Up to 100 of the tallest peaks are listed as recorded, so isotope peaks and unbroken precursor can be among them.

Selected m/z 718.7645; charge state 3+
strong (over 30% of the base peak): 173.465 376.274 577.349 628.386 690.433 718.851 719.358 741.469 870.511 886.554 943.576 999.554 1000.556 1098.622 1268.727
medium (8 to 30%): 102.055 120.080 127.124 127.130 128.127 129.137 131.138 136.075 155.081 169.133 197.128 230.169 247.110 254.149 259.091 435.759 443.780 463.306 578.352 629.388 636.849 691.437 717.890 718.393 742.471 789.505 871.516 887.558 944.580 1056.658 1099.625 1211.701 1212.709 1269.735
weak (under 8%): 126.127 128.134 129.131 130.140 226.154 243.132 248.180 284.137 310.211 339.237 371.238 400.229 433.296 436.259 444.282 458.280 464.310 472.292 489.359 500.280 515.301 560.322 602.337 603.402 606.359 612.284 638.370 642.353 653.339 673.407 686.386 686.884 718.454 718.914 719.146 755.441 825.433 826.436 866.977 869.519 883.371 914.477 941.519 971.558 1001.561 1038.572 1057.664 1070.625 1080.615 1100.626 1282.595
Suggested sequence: [+229.1629]-VEGLLEEVLGPVLNSK[+229.1629]
P(correct): 0.99
Modifications: a TMT 6/10/11-plex tag on the N-terminus and a TMT 6/10/11-plex tag on K16 | Chemical formula: C92[13C]8H170N20[15N]2O29 | Calculated mass: 2153.2713 Da | Explained intensity: 76% | Cleavages seen: 14 of 15 | Protein: Serine/threonine-protein phosphatase 2A activator (CTHT_0042360, G0SAI0) | Residues: 178-193 | Taxon: Chaetomium thermophilum | Measured neutral mass: 2153.272 Da | Residues whose order the peaks leave open: V1-E2
Fragment annotation: E immonium at 102.055; tag reporter at 126.127; tag reporter at 127.124; tag reporter at 127.130; tag reporter at 128.127; tag reporter at 128.134; tag reporter at 129.131; tag reporter at 129.137; tag reporter at 130.140; tag reporter at 131.138; int. GP at 155.081; int. PV-CO at 169.133; int. PV at 197.128; tag ion at 230.169; int. LE at 243.132; int. GPV at 254.149; int. EE at 259.091; int. PVL at 310.211; y1 at 376.274; y6++ at 443.780; y6++ M+1 at 444.282; b2 at 458.280; y2 at 463.306; y2 M+1 at 464.310; y7++ at 472.292; b3 at 515.301; y3-NH3 at 560.322; y3 at 577.349; y3 M+1 at 578.352; b4 at 628.386; b4 M+1 at 629.388; y4-NH3 at 673.407; y4 at 690.433; y4 M+1 at 691.437; b5 at 741.469; b5 M+1 at 742.471; y12-NH3++ at 755.441; y5 at 789.505; y6-NH3 at 869.519; b6 at 870.511; b6 M+1 at 871.516; y6 at 886.554; y6 M+1 at 887.558; y7 at 943.576; y7 M+1 at 944.580; a7 at 971.558; b7 at 999.554; b7 M+1 at 1000.556; b7 M+2 at 1001.561; y8 at 1056.658; y8 M+1 at 1057.664; a8 at 1070.625; b8-H2O at 1080.615; b8 at 1098.622; b8 M+1 at 1099.625; b8 M+2 at 1100.626; b9 at 1211.701; b9 M+1 at 1212.709; b10 at 1268.727; b10 M+1 at 1269.735

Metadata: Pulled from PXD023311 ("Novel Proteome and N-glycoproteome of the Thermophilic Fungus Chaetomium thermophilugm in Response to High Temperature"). Organism: Thermochaetoides thermophila. The sample: strain: CGMCC 3.17990; material: mycelium; medium: CCM medium; time: 3 days growth; temperature: 30, 50 and 55 °C mixed in one TMT set; fraction: 15. The protease here was trypsin. Acquisition details: instrument Q Exactive Plus, fragmentation HCD.